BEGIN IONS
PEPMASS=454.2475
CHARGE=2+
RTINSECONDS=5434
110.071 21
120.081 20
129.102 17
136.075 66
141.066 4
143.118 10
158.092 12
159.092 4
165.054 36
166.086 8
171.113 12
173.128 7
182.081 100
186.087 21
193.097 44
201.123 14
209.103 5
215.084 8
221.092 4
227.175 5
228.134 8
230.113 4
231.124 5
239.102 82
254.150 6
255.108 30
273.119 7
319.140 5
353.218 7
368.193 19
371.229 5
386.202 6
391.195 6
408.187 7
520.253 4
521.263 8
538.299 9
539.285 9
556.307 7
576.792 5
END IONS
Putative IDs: {"NASLIGLGY": "99%"}
Molecular formula: C41H66N10O13
Explained intensity: 67%
Protein's organism: Homo sapiens
What each peak is: 182.081 (y1) | 239.102 (y2) | 136.075 (imm(Y)) | 255.108 (b3-18) | 186.087 (b2) | 368.193 (b4-18) | 201.123 (internal SL) | 171.113 (internal IG) | 158.092 (a2) | 143.118 (internal IG-28) | 539.285 (b6-17) | 538.299 (b6-18) | 228.134 (internal GLG) | 273.119 (b3) | 556.307 (b6) | 173.128 (internal SL-28) | 391.195 (y4-18) | 386.202 (b4) | 371.229 (internal SLIG) | 227.175 (internal LI) | 221.092 (y2-18)

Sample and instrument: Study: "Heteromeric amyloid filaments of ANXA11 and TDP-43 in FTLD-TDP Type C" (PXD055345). This one is from Homo sapiens. Cleavage enzyme: chymotrypsin. The fragmentation method was HCD, and the measurements were made on Q Exactive Plus.